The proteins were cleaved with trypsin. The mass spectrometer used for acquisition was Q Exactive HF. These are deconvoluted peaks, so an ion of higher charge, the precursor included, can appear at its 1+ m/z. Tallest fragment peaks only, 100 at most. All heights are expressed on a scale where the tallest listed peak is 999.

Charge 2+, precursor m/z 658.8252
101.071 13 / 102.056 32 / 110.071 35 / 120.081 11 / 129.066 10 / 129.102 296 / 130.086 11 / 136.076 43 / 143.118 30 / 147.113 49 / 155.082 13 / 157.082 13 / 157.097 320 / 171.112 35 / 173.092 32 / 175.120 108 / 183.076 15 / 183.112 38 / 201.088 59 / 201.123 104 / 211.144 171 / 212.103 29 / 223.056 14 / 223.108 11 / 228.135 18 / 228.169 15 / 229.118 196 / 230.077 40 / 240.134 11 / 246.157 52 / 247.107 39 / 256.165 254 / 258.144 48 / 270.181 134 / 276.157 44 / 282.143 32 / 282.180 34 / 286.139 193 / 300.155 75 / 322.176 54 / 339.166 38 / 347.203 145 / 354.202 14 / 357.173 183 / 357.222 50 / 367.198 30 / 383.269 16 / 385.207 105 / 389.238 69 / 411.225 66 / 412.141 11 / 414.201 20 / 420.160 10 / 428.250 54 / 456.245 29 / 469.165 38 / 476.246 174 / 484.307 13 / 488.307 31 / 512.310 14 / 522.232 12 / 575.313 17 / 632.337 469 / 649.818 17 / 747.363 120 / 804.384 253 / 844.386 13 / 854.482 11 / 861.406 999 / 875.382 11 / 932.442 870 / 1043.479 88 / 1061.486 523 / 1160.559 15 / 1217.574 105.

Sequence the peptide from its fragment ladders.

For the precursor at m/z 658.8252 in charge state 2+, the neutral mass is 1315.636 Da.

y series (read from the C-terminus; start 19.018, water plus a proton):
y1 175.120: +156.102 = R
y2 246.157: +71.037 = A
y3 347.203: +101.046 = T
y4 476.246: +129.043 = E
y5 575.313: +99.067 = V
y6 632.337: +57.024 = G
y7 747.363: +115.026 = D
y8 804.384: +57.021 = G
y9 861.406: +57.022 = G
y10 932.442: +71.036 = A
y11 1061.486: +129.044 = E
y12 1160.559: +99.073 = V
y13 1217.574: +57.015 = G
The gap from the last y ion to the whole peptide (MH+) is 99.07, which corresponds to V

b ions in order from the N-terminus, measured from a proton (1.007):
b(n) 157.097: +156.090 = possibly R, or G + V
b(n) 256.165: +99.068 = V
b(n) 385.207: +129.042 = E
b(n) 456.245: +71.038 = A

The peptide comes out as VGVEAGGDGVETAR, calculated mass 1315.637 Da.

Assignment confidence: almost certain, 99%
Peak assignments: {"101.071": "AG-CO internal", "102.056": "immonium E", "129.066": "AG internal", "129.102": "a2", "155.082": "TA-H2O internal", "157.097": "b2", "173.092": "TA internal", "175.120": "y1", "183.076": "EA-H2O internal", "201.088": "EA internal", "201.123": "VE-CO internal", "228.169": "a3", "229.118": "VE internal", "230.077": "GGD internal", "246.157": "y2", "256.165": "b3", "282.143": "VEA-H2O internal", "286.139": "GVE internal", "300.155": "VEA internal", "347.203": "y3", "367.198": "b4-H2O", "385.207": "b4", "428.250": "a5", "456.245": "b5", "476.246": "y4", "575.313": "y5", "632.337": "y6", "649.818": "prec-H2O^2", "747.363": "y7", "804.384": "y8", "844.386": "y9-NH3", "861.406": "y9", "932.442": "y10", "1043.479": "y11-H2O", "1061.486": "y11", "1160.559": "y12", "1217.574": "y13"}